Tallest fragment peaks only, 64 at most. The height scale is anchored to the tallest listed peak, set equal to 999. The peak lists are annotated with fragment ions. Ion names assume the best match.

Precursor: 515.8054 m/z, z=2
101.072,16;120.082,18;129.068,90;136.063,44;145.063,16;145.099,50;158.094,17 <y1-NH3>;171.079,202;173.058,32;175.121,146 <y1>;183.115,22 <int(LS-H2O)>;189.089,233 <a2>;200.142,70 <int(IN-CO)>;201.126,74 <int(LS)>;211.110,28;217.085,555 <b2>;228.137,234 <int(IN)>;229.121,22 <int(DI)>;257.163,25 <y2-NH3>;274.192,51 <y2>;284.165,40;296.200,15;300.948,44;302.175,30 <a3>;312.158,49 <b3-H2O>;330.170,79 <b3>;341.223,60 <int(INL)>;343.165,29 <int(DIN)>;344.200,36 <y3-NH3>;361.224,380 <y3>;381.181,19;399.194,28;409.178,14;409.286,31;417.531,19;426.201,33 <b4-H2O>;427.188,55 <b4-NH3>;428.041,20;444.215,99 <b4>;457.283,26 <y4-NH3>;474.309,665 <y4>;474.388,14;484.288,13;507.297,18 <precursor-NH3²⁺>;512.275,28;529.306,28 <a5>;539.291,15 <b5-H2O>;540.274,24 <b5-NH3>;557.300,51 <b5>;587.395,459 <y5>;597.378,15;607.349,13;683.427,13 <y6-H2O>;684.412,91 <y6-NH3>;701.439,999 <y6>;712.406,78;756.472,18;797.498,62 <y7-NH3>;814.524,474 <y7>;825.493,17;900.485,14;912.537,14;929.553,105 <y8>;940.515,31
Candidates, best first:
- TDINLLSVR	very strong, 99%
Precursor mass error: +13.9 ppm
Backbone bonds with an ion: 8 of 8
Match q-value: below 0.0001
Species: Leuconostoc gasicomitatum
Neutral mass: 1029.596 Da
Order taken from the database: none

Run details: The sample: material: bacterial cells; medium: meat simulation medium; time: exponential growth phase. The enzyme used for digestion was trypsin. The instrument was Q Exactive HF-X, and the fragmentation method was HCD.